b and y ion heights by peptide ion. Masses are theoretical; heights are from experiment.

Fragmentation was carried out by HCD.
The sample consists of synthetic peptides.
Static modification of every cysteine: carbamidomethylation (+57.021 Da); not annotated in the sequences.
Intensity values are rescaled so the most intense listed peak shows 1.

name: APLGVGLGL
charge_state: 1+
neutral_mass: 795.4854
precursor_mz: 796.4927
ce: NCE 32
mz: [169.097,189.123,282.181,302.207,339.203,359.229,438.271,458.297,495.293,515.319,608.377,628.403,665.398,725.456]
intensity: [0.320,0.210,0.190,0.090,1.000,0.210,0.990,0.230,0.700,0.300,0.770,0.110,0.320,0.440]
assignment: ["b2","y2","b3","y3","b4","y4","b5","y5","b6","y6","b7","y7","b8","y8"]

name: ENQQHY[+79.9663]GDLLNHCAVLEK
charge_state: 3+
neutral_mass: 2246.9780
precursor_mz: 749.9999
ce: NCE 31
mz: [147.113,244.093,276.155,360.191,389.239,428.721,485.742,542.284,598.826,637.269,719.376,856.435,874.895,880.846,930.380,970.477,1051.443,1052.347]
intensity: [1.000,0.150,0.450,0.240,0.160,0.460,0.510,0.280,0.570,0.180,0.590,0.560,1.000,0.510,0.530,0.520,0.220,0.210]
assignment: ["y1","b2","y2","y6++","y3","y7++","y8++","y9++","y10++","b5","y6","y7","y14++","b14++","b15++","y8","b17++","b8"]

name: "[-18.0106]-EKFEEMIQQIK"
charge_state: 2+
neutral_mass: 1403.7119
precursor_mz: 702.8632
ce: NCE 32
mz: [147.113,240.134,260.197,387.203,388.255,516.245,516.314,629.398,645.288,760.439,776.328,889.481,1017.471,1018.524,1145.530,1165.592,1258.614]
intensity: [0.670,1.000,0.380,0.580,0.370,0.270,0.530,0.530,0.230,0.770,0.250,0.680,0.130,0.570,0.110,0.480,0.040]
assignment: ["y1","b2","y2","b3","y3","b4","y4","y5","b5","y6","b6","y7","b8","y8","b9","y9","b10"]